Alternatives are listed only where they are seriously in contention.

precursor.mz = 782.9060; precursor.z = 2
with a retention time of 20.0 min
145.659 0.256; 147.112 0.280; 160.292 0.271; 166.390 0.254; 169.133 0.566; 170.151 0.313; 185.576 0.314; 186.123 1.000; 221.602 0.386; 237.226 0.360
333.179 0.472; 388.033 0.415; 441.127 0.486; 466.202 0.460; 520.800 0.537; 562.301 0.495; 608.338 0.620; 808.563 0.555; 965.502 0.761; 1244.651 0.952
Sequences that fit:
* AGKPVM[+15.9949]EVEFKGEK, probability 90%
Molecular formula: C69H113N17O22S | Error: +0.5 ppm | Backbone bonds with an ion: 4 of 13 | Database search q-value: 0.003 | From protein: Heat shock 70 kDa protein (MMYC01_202034, A0A175WDC7) | Observed mass: 1563.797 Da
Assignments: 147.112 = y1, 333.179 = y3, 608.338 = y5, 965.502 = y8, 1244.651 = y11-64

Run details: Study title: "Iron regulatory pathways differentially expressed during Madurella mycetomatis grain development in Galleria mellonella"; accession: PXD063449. Material from Madurella mycetomatis was analysed. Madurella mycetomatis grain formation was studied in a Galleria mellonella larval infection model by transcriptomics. The digestion used trypsin. Fragmentation by HCD; spectra measured on Q Exactive.